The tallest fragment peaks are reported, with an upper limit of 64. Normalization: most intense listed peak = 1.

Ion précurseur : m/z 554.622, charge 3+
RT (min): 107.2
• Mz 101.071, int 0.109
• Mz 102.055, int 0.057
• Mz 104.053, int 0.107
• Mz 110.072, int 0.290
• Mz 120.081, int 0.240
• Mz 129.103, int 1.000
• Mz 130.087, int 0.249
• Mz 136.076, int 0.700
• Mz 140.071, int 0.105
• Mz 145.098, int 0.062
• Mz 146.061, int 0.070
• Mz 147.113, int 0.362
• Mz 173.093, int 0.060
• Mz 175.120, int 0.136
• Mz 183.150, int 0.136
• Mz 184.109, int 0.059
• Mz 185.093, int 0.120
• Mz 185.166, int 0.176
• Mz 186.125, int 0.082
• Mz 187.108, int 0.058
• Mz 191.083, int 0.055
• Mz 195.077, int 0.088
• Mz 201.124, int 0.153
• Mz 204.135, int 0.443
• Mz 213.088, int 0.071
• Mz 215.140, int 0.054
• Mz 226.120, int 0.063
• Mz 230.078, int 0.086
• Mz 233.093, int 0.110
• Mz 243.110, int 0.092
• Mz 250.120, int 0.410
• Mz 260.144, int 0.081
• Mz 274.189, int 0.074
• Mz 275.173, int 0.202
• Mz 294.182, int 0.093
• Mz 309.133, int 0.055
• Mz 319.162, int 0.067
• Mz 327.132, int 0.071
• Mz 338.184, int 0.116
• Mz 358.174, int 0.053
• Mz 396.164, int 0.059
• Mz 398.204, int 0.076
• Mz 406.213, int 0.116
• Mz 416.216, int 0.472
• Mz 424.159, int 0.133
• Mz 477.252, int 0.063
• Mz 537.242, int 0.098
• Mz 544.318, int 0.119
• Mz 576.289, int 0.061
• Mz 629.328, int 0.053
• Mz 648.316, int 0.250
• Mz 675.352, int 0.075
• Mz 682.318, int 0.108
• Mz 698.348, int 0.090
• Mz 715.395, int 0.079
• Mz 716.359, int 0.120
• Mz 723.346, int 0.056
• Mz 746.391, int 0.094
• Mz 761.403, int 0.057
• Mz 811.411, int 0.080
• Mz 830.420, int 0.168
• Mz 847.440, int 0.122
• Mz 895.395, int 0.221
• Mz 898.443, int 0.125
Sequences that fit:
#1 KNDLTGSVTAMKPDGK 0.99
Cleavages seen: 10 of 15
Annotation: 129.103 [y1-H2O+]; 416.216 [y4+]; 204.135 [y2+]; 147.113 [y1+]; 130.087 [y1-NH3+]; 847.440 [y8+]; 716.359 [b7+]; 338.184 [y6++]; 104.053 [imm. M]; 746.391 [y7+]; 698.348 [b7-H2O+]; 186.125 [y2-H2O+]; 398.204 [y4-H2O+]; 675.352 [y6+]; 319.162 [y3+]; 226.120 [b2-NH3+]; 187.108 [y2-NH3+]; 358.174 [b3+]; 629.328 [b6+]

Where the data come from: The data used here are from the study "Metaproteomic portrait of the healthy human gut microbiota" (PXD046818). Protease for the digest: trypsin. Tandem mass spectra were obtained on orbitrap by means of HCD fragmentation.